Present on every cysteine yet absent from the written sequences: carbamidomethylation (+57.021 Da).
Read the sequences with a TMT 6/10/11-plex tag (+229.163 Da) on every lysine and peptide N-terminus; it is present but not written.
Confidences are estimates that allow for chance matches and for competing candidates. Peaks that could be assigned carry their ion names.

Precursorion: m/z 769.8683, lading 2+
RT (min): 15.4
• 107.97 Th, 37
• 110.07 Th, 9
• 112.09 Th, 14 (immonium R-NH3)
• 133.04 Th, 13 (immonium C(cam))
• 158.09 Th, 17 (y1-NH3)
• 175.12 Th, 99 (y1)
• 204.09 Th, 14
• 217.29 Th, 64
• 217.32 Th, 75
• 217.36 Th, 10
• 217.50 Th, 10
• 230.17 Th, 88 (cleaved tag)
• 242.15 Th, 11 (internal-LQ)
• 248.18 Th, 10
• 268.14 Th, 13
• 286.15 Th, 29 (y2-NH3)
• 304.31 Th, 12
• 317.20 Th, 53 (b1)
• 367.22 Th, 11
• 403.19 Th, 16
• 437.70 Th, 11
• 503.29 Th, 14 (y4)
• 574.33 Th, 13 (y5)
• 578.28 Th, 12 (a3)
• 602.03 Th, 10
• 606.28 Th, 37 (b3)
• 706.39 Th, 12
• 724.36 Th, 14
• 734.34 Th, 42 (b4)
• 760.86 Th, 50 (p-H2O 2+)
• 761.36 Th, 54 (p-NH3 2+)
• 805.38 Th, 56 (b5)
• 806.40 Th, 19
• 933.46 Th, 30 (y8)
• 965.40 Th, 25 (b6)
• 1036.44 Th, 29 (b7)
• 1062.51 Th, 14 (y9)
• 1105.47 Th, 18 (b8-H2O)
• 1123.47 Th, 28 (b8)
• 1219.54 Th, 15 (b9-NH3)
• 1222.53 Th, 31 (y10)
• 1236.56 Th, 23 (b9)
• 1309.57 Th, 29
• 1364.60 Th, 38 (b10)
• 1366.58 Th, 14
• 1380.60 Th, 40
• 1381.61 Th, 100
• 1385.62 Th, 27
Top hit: SCEQACASLQR (confidence 99%)
Modified residues: only the fixed ones | Formula: C57[13C]4H104N19[15N]O22S2 | Monoisotopic mass: 1537.7180 Da | Neutral mass: 1537.722 Da | Order taken from the database: none

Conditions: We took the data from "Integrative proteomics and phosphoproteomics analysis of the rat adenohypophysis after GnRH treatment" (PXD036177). The sample was taken from Rattus norvegicus. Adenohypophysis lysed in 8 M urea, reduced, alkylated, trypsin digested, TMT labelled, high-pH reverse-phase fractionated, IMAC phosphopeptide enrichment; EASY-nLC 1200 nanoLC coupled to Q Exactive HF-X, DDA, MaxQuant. The sample: material: adenohypophysis; multiplexed conditions: negative control and GnRH (gonadorelin) treated. Enzyme: trypsin. The fragments were produced by HCD.